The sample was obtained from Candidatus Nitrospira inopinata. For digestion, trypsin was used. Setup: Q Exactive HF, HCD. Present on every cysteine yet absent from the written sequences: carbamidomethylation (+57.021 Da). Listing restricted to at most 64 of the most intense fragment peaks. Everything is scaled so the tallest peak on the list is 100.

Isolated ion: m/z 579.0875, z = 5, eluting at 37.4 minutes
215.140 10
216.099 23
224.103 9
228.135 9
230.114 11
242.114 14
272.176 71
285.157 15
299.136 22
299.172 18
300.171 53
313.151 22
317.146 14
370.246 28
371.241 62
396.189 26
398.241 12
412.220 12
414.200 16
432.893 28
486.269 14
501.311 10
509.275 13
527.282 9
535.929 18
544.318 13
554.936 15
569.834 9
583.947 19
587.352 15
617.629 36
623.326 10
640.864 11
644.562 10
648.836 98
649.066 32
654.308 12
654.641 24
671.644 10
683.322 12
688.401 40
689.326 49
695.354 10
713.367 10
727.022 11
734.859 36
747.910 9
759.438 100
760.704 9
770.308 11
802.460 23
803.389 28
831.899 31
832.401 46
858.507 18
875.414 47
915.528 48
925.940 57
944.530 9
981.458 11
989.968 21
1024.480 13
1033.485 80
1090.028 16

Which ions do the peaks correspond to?
371.241,y_3 +VPR
486.269,y_4 +D
623.326,y_5 +H
648.836,y_10^2
432.893,y_10^3
734.859,y_12^2 +GD
803.389,y_13^2 +H
535.929,y_13^3
831.899,y_14^2 +G
554.936,y_14^3
875.414,y_15^2 +S
583.947,y_15^3
925.940,y_16^2 +T
617.629,y_16^3
989.968,y_17^2 +Q
1033.485,y_18^2 +S
689.326,y_18^3
1090.028,y_19^2 +I
727.022,y_19^3
760.704,y_20^3 +T
832.401,y_23^3 +SGA
300.171,b_2 +IW
713.367,b_7
981.458,y_17-NH3^2
1024.480,y_18-H2O^2
695.354,b_7-H2O
215.140,internal TI
216.099,internal SQ
224.103,internal PSG-H2O
230.114,internal QT
242.114,internal PSG
299.136,internal SQT-H2O
313.151,internal PSGA
317.146,internal SQT
414.200,internal PSGAT
527.282,internal PSGATI

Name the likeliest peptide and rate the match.
1. IWPSGATISQTSGHGDFRSPWHDVPR - almost certain, 99%

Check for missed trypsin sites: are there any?
1, C-terminal to R18.

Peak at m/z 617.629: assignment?
The ion y_16^3 gives the peak at m/z 617.629; it corresponds to the last 16 residues (TSGHGDFRSPWHDVPR), charge 3+.